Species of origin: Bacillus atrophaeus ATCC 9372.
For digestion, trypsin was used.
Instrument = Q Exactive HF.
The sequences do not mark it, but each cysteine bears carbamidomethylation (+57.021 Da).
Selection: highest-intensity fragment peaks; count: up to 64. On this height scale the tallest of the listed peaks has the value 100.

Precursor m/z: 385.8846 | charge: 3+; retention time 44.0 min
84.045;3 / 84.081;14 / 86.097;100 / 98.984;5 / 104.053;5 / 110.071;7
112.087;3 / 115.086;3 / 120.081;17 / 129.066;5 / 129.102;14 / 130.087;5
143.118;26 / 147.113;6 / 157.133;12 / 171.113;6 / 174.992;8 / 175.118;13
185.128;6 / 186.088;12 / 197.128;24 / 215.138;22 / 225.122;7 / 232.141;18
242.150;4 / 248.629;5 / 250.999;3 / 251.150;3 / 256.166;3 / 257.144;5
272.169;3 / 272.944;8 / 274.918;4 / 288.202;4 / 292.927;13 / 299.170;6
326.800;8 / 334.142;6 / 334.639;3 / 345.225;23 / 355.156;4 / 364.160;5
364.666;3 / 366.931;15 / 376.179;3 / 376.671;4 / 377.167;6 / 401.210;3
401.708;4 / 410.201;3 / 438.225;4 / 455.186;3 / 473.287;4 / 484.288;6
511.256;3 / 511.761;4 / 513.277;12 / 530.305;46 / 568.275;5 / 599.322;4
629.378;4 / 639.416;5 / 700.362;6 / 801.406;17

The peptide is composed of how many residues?
The peptide is 11 residues long.

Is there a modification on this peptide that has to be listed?
No, there is none to report.

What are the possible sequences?
IAGITTDHLSK (99%)

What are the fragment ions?
Imm-K-NH3 84.081
Imm-L/I 86.097
Imm-H 110.071
y1-H2O 129.102
y1-NH3 130.087
y1 147.113
a2 157.133
b2 185.128
b3 242.150
y7²⁺ 401.210
internal-TTDH 455.186
y4 484.288
y6 700.362
y7 801.406

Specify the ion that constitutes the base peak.
The ion Imm-L/I accounts for m/z 86.097: the immonium ion of leucine or isoleucine.

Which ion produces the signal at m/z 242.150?
At m/z 242.150: b3, corresponding to the first 3 residues (IAG), charge 1+.

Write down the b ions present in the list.
b2 and b3.